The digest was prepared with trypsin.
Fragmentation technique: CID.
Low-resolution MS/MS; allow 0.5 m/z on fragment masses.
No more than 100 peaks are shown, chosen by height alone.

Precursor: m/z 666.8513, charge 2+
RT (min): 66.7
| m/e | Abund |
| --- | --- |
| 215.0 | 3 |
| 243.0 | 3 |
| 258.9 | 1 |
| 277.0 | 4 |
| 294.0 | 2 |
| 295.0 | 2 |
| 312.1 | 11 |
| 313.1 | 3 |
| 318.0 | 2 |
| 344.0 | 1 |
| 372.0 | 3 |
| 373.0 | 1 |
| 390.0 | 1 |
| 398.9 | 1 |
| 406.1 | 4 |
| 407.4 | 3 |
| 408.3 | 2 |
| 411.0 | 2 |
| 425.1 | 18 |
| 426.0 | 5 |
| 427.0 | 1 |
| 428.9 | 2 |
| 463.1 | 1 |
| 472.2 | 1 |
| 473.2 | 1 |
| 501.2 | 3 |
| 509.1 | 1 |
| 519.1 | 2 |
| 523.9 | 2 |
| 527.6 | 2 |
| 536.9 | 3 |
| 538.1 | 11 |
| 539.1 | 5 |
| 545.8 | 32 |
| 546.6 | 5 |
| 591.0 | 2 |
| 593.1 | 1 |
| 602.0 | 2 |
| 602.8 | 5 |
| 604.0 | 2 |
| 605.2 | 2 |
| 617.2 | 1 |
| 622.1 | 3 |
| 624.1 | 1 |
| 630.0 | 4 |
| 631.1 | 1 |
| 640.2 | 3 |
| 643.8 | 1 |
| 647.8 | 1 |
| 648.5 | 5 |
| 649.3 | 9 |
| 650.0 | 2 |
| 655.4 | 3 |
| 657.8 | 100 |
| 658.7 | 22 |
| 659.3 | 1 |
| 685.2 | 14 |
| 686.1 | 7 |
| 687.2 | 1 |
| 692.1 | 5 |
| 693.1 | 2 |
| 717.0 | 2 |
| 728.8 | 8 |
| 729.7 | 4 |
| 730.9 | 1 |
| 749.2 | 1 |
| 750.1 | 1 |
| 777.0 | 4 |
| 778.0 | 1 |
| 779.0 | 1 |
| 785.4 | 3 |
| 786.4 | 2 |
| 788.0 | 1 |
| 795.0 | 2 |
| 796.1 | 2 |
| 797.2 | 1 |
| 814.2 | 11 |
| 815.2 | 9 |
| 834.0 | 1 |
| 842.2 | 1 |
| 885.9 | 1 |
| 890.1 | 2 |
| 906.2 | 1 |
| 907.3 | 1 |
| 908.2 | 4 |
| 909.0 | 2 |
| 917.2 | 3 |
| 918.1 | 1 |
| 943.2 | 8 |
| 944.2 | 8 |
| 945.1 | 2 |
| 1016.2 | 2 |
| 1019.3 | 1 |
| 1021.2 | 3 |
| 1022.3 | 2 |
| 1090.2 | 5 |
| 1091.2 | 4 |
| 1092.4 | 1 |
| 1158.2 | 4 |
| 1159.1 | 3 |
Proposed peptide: ELFEEFLLHR
Posterior probability: 99%
Formula: C63H93N15O17
Theoretical neutral mass: 1331.6874 Da
Explained intensity: 58%
Bonds covered: 8 of 9
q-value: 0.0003
Precursor neutral mass: 1331.688 Da
Stretches of unproven order: E1-L2
Ions assigned: a(2) (215.0), b(2) (243.0), y(2) (312.1), b(3)-H2O (372.0), b(3)-H2O isotope (373.0), y(3) (425.1), y(3) isotope (426.0), y(4) (538.1), y(4) isotope (539.1), y(8)++ (545.8), b(5)-H2O (630.0), b(5)-H2O isotope (631.1), precursor-H2O++ (657.8), y(5) (685.2), y(5) isotope (686.1), b(6)-H2O (777.0), b(6)-H2O isotope (778.0), y(6) (814.2), b(7) (908.2), b(7) isotope (909.0), y(7) (943.2), b(8) (1021.2), b(8) isotope (1022.3), y(8) (1090.2), y(8) isotope (1091.2), b(9) (1158.2), b(9) isotope (1159.1)